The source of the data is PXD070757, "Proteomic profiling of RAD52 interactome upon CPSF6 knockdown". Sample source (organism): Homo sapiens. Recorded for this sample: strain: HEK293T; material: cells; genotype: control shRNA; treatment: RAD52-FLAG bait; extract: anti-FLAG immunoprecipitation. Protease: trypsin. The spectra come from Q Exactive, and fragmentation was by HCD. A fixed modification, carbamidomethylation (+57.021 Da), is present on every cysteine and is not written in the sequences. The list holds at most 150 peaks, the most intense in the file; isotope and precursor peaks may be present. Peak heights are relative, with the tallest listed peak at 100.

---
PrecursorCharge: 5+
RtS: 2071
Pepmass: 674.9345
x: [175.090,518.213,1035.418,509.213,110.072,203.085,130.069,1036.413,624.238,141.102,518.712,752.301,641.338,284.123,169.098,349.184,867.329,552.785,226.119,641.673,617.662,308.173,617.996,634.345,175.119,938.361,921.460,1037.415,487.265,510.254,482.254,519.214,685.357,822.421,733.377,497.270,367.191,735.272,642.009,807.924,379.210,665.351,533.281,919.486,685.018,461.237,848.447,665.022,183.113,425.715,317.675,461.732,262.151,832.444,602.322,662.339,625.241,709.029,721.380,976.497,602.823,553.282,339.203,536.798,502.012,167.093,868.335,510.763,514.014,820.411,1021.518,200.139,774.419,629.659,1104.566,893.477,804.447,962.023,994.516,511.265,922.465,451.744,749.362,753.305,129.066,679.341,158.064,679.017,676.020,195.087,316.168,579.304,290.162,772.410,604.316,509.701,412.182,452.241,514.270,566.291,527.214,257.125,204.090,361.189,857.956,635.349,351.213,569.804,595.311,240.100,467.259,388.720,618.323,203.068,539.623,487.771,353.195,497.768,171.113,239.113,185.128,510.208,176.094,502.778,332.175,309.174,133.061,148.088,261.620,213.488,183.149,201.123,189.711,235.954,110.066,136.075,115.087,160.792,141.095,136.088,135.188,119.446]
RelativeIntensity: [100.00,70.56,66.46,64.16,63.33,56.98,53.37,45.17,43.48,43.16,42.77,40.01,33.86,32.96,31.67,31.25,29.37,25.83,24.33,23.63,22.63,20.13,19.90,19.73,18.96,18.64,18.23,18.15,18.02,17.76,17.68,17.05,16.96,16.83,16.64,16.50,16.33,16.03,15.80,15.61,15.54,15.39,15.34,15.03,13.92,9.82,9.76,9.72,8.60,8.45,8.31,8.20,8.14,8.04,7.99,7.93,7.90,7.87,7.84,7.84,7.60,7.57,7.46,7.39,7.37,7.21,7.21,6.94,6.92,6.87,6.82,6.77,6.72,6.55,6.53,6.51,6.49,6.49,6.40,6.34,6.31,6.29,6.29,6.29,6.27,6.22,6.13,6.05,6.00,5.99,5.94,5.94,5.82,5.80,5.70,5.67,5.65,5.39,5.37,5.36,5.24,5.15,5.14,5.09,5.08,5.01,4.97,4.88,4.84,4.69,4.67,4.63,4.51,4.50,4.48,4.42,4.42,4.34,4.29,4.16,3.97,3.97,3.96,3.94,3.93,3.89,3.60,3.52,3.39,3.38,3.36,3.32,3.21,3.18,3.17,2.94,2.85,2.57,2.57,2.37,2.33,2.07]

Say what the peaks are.
mz,ion
175.119,y1 +R
262.151,y2 +S
349.184,y3 +S
509.213,y4 +C
624.238,y5 +D
752.301,y6 +Q
867.329,y7 +D
938.361,y8 +A
1035.418,y9 +P
518.213,y9^2+
203.085,b2 +MA
316.168,b3 +L
510.254,b5 +GH
848.447,b8 +PQL
976.497,b9 +Q
1104.566,b10 +Q
552.785,b10^2+
602.322,b11^2+ +V
685.018,b19^3+
735.272,y6-NH3
509.701,y9-NH3^2+
175.090,a2
482.254,a5
141.102,PA-CO internal
167.093,GH-CO internal
169.098,PA internal
171.113,LG internal
183.113,VT-H2O internal
185.128,AL internal
195.087,GH internal
201.123,VT internal
226.119,PQ internal
257.125,QQ internal
284.123,PAD internal
308.173,LGH internal
339.203,PQL internal
379.210,ALGH internal
412.182,PADQ internal
467.259,PQLQ internal
527.214,PADQD internal
662.339,PSRPSH internal
110.072,H immonium
176.094,a2 M+1
204.090,b2 M+1
309.174,LGH internal M+1
518.712,y9^2+ M+1
519.214,y9^2+ M+2
553.282,b10^2+ M+1
602.823,b11^2+ M+1
625.241,y5 M+1
685.357,b19^3+ M+1
753.305,y6 M+1
868.335,y7 M+1
1036.413,y9 M+1
1037.415,y9 M+2

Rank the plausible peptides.
MALGHPQLQQVTSPSRPSHAVIPADQDCSSR, very strong, 99%

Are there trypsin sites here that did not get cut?
Missed cleavages: none.